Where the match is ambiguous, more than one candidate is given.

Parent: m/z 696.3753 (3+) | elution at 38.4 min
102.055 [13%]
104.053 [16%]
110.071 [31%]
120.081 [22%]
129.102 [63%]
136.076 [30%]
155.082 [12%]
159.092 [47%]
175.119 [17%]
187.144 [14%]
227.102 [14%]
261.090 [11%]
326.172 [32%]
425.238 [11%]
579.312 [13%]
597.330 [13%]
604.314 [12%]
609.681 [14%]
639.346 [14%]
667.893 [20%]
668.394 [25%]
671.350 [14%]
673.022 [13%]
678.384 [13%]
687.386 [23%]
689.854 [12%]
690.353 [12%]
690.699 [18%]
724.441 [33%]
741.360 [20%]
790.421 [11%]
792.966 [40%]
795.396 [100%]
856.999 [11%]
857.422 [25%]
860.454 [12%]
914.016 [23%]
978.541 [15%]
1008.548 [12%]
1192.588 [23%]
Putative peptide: MENQHLSLLDRVYTVLR - probable
Modified residues: none
Molecular formula: C91H151N27O27S
Error: +2.3 ppm
Share of listed intensity explained: 36%
Backbone bonds with an ion: 7 of 16
Protein match: YbjN domain-containing protein (Amuc_1940, B2UNN7)
Residues: 1-17
Species: Akkermansia muciniphila
Peaks accounted for:
102.055 [13%] imm. E
104.053 [16%] imm. M
110.071 [31%] imm. H
120.081 [22%] unknown
129.102 [63%] unknown
136.076 [30%] imm. Y
155.082 [12%] unknown
159.092 [47%] unknown
175.119 [17%] y1+
187.144 [14%] unknown
227.102 [14%] unknown
261.090 [11%] b2+
326.172 [32%] unknown
425.238 [11%] unknown
579.312 [13%] unknown
597.330 [13%] unknown
604.314 [12%] unknown
609.681 [14%] y15+++
639.346 [14%] unknown
667.893 [20%] y11++
668.394 [25%] y11++ iso1
671.350 [14%] unknown
673.022 [13%] unknown
678.384 [13%] unknown
687.386 [23%] unknown
689.854 [12%] unknown
690.353 [12%] unknown
690.699 [18%] parent-NH3+++
724.441 [33%] y12++
741.360 [20%] unknown
790.421 [11%] unknown
792.966 [40%] y13++
795.396 [100%] unknown
856.999 [11%] y14++
857.422 [25%] unknown
860.454 [12%] unknown
914.016 [23%] y15++
978.541 [15%] y16++
1008.548 [12%] unknown
1192.588 [23%] unknown

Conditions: The biological source of the sample is Akkermansia muciniphila ATCC BAA-835. The protease used was trypsin. How were the spectra acquired? On Orbitrap Exploris 480, using HCD.